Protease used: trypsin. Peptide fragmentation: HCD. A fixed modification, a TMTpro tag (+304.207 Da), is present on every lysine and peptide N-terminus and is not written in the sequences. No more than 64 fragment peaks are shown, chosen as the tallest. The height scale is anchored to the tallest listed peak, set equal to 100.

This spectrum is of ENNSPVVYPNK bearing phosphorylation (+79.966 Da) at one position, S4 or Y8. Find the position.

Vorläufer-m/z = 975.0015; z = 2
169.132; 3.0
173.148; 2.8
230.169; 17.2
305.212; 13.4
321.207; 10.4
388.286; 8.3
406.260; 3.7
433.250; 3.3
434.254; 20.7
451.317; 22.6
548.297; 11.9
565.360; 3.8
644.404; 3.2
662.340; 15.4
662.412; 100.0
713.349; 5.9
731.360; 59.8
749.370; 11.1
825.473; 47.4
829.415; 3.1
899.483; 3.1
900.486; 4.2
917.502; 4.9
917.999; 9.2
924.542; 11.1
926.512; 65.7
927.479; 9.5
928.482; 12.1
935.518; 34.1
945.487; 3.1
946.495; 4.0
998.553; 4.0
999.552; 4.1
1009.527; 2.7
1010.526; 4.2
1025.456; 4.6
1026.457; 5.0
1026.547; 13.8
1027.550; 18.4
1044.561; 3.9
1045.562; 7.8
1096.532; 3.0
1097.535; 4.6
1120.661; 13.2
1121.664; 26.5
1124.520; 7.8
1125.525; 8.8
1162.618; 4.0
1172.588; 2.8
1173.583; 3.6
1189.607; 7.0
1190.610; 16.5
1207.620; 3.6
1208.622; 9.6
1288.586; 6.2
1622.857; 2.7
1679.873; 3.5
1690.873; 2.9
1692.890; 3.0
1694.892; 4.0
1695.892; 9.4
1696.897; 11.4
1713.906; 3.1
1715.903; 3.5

Modified at S4: ENNS[+79.9663]PVVYPNK. y4 at 825.473, y5 at 924.542 and y7 at 1120.661 will fit S4 but will not fit Y8.

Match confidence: 99%
Peak identities: 305.212 tag ion, 406.260 a1, 434.254 b1, 451.317 y1, 548.297 b2, 565.360 y2, 644.404 y3-H2O, 662.340 b3, 662.412 y3, 731.360 b4-H3PO4, 749.370 y10-H2O++, 825.473 y4, 924.542 y5, 927.479 b6-H3PO4, 1025.456 b6, 1026.457 b6 13C, 1026.547 b7-H3PO4, 1096.532 a7, 1120.661 y7, 1124.520 b7, 1125.525 b7 13C, 1189.607 b8-H3PO4